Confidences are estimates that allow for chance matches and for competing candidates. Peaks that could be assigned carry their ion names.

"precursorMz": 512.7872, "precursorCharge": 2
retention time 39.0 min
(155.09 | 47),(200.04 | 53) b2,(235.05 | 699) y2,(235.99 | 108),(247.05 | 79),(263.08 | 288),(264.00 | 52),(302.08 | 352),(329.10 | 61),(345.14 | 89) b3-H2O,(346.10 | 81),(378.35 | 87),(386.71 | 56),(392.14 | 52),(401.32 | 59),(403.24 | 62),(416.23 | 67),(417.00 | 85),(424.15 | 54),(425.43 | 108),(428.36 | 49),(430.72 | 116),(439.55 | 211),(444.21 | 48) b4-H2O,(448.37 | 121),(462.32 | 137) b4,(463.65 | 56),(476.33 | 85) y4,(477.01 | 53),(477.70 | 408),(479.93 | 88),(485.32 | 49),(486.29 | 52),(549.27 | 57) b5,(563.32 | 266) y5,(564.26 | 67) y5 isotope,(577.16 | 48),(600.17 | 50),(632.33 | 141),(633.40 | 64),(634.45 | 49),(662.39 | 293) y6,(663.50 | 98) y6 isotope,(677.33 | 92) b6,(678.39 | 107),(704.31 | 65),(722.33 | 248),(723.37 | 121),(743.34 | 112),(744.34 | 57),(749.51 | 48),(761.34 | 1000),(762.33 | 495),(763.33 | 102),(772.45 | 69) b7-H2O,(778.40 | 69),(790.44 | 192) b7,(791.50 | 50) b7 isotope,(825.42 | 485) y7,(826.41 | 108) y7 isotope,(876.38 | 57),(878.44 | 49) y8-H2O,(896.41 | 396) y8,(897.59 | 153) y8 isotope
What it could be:
1. KAYVSKLSE [confident]
Elemental formula: C46H77N11O15 | Theoretical neutral mass: 1023.5601 Da | Precursor mass error: -0.2 ppm | Intensity explained: 38% | Bonds covered: 7 of 8 | Protein's organism: Schizosaccharomyces pombe | Observed mass: 1023.560 Da

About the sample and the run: Sample organism: Schizosaccharomyces pombe OY26. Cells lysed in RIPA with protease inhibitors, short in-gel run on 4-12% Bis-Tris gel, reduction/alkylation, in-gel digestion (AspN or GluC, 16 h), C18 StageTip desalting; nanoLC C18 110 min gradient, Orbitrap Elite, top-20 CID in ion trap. The sample: strain: oy26; material: whole cell lysate; extract: in-gel digest with GluC. Cleavage enzyme: Glu-C. MS2 spectra: CID, acquired on LTQ Orbitrap Elite. Fragment tolerance: 0.5 m/z.